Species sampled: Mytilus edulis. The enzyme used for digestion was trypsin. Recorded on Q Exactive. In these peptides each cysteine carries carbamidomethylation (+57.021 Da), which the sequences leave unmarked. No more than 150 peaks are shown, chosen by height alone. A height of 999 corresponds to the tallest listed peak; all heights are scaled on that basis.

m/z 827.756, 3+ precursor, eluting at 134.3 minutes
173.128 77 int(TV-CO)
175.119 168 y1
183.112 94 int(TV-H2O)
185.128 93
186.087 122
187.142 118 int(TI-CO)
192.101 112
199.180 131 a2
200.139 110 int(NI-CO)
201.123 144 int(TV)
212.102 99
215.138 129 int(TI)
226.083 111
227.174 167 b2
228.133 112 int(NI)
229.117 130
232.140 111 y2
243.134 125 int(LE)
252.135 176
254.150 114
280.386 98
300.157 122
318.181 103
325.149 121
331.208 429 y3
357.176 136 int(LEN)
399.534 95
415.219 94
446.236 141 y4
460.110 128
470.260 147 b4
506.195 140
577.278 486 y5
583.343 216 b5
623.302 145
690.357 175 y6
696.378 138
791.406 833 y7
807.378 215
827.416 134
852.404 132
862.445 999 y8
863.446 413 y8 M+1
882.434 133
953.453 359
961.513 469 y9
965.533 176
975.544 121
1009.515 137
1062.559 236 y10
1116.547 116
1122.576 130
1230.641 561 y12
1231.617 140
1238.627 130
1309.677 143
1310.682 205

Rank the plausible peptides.
1) LLENIYSTETSPATVATIMDVGR (0.99)

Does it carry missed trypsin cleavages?
No site was missed.

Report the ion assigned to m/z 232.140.
That's y2 at m/z 232.140, in other words the last 2 residues (GR), charge 1+.

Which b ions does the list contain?
b2, b4 and b5.